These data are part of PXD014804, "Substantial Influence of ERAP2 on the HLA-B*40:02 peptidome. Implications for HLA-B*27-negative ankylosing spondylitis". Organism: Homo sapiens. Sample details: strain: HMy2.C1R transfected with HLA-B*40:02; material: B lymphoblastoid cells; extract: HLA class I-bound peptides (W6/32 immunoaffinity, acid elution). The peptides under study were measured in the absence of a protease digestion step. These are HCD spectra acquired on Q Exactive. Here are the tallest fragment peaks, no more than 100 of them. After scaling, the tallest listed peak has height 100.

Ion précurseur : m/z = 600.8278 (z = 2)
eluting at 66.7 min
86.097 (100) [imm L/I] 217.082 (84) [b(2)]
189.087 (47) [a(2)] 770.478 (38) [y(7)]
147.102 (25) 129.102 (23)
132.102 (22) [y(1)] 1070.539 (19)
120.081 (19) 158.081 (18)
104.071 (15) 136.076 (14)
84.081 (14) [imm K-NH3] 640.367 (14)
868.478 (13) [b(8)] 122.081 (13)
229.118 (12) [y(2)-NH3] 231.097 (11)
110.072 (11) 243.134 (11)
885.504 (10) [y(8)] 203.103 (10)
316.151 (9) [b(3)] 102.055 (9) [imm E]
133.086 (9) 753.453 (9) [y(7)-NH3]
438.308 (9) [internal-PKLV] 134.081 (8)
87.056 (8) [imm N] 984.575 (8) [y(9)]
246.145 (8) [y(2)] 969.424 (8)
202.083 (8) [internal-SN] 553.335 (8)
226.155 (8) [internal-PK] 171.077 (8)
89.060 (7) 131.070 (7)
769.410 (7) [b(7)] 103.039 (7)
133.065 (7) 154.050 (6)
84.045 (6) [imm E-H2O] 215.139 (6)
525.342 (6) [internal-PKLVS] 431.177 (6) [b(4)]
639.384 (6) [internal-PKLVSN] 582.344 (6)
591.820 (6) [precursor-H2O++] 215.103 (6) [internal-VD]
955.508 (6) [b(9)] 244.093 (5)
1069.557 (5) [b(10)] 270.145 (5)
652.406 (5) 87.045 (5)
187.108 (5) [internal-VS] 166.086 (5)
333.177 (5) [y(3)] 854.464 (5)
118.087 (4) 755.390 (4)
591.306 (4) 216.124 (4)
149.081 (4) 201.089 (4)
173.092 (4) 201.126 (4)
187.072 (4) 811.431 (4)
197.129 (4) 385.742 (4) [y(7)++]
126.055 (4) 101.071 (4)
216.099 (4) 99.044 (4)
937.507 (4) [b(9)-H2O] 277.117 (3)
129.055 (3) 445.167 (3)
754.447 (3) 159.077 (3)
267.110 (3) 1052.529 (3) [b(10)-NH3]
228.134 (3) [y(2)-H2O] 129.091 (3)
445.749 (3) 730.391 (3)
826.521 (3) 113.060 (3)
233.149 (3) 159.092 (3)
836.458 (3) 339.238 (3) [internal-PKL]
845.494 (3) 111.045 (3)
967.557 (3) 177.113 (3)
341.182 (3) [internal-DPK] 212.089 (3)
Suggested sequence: SEVDPKLVSNL, very high, 99%
Modifications: none; Chemical formula: C52H89N13O19; Monoisotopic mass: 1199.6398 Da; Backbone bonds with an ion: 7 of 10; Protein's organism: Homo sapiens; Order not fixed by the main ion series: S1-E2, P5-L7